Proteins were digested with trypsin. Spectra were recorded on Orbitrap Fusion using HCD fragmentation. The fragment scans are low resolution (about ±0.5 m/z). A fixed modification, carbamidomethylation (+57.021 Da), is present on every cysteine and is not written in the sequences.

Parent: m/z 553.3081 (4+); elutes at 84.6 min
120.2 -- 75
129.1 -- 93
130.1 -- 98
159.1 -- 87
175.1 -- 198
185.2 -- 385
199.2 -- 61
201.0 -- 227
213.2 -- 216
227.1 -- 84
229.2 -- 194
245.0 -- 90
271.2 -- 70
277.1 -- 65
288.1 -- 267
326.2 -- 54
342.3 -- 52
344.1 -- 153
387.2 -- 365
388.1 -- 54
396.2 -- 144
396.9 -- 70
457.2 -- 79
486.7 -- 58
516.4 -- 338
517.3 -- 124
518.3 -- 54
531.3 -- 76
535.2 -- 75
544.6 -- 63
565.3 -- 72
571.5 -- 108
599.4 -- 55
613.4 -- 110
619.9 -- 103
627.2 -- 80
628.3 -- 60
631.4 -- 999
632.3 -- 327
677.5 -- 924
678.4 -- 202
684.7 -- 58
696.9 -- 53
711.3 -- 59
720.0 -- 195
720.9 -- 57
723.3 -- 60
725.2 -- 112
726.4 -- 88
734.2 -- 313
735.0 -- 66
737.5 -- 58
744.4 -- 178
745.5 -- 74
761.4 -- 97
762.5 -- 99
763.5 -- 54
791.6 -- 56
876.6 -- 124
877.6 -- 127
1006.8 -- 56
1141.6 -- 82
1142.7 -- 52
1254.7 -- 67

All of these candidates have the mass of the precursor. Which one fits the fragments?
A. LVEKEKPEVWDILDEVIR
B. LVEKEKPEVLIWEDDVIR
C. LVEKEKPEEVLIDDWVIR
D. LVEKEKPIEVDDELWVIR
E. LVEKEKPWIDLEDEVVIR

Best fit: A

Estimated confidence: 99%
Marked peaks: 159.1: W immonium, 175.1: y1+, 185.2: a2+, 213.2: b2+, 271.2: y2-NH3+, 288.1: y2+, 342.3: b3+, 387.2: y3+, 388.1: y3+ isotope, 486.7: y8++, 516.4: y4+, 517.3: y4+ isotope, 599.4: b5+, 613.4: y5-H2O+, 619.9: b10++, 631.4: y5+, 632.3: y5+ isotope, 677.5: b11++, 734.2: b12++, 744.4: y6+, 745.5: y6+ isotope, 1141.6: y9-NH3+, 1142.7: y9-NH3+ isotope